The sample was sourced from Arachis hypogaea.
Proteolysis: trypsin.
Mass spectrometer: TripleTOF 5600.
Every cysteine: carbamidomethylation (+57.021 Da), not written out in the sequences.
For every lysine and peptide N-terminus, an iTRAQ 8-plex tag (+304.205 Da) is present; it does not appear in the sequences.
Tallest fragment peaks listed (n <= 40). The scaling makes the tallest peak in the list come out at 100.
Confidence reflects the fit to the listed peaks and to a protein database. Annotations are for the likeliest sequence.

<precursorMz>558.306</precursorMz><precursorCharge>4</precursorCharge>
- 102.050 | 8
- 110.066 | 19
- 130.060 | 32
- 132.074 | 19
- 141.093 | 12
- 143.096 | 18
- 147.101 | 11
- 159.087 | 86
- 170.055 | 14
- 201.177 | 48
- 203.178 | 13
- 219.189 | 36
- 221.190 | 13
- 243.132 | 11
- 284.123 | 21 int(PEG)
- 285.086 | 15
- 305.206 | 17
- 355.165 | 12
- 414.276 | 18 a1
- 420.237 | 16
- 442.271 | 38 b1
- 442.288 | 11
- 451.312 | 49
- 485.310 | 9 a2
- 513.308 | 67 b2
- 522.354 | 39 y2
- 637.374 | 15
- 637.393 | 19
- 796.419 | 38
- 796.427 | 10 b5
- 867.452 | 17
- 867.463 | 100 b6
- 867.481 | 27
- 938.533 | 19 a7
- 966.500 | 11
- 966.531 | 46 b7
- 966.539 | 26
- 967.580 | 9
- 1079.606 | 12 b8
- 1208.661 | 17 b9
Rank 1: HAPEGAVLEAEWNAK
Probability: 99%
Alternative assignments: none in contention
PTMs: only the fixed ones
Chemical formula: C86[13C]14H156N26[15N]2O29
Theoretical neutral mass: 2229.2003 Da
Backbone bonds with an ion: 8 of 14
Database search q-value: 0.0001
Protein: transketolase (Ahy_B09g099515, A0A444XUY6)
Position in protein: 396-410
Stretches of unproven order: P3-G5, A10-N13, A14-K15